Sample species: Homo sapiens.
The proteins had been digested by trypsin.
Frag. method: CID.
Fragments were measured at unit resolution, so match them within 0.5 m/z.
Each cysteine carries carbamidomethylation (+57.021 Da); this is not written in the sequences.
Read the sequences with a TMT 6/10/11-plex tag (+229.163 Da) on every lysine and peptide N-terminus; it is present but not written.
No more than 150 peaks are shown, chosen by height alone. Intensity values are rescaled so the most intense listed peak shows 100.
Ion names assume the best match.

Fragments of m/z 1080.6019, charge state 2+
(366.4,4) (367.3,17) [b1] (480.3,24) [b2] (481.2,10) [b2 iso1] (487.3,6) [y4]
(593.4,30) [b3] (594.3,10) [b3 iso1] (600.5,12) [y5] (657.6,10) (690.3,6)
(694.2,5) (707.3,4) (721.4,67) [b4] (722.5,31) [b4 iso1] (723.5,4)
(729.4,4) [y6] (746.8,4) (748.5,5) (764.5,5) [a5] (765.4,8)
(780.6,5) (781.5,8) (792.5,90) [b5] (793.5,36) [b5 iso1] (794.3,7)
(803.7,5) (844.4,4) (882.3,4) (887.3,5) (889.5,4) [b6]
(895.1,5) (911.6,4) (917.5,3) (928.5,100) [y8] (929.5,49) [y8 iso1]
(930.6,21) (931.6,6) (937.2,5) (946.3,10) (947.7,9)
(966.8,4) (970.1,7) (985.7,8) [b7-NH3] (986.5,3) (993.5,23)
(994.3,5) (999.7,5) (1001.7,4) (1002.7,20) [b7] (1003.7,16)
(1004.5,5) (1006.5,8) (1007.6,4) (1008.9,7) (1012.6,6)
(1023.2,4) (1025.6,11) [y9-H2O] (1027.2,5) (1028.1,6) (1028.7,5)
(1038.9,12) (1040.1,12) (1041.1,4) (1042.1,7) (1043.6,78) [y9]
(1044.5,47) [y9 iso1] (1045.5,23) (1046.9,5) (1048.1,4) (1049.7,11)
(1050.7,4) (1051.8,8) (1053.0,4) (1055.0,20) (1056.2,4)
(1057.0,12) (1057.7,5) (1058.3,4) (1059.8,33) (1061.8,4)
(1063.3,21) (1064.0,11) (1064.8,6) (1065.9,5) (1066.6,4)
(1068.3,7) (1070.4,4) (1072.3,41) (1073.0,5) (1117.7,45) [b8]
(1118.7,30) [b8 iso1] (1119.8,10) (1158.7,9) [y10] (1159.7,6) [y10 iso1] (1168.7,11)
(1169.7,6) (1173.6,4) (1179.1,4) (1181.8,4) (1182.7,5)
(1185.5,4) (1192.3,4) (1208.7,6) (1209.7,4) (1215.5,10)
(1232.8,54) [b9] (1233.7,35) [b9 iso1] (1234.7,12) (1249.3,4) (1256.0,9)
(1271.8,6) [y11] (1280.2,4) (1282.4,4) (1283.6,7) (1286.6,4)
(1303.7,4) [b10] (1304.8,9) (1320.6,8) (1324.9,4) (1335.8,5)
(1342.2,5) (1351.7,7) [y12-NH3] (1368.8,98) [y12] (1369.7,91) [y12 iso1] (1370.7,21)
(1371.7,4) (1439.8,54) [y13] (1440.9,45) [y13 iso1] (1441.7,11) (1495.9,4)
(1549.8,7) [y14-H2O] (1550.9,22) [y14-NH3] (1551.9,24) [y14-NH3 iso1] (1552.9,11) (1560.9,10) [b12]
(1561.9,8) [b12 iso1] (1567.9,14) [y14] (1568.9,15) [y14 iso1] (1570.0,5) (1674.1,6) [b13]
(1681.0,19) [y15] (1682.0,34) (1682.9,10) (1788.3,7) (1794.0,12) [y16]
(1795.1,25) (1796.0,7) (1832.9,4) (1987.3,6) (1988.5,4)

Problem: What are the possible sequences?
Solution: HLLQAPLDDAQEILQAR (0.99)

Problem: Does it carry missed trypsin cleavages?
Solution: No missed sites.

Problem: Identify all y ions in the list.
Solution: y4, y5, y6, y8, y9, y10, y11, y12, y13, y14, y15 and y16.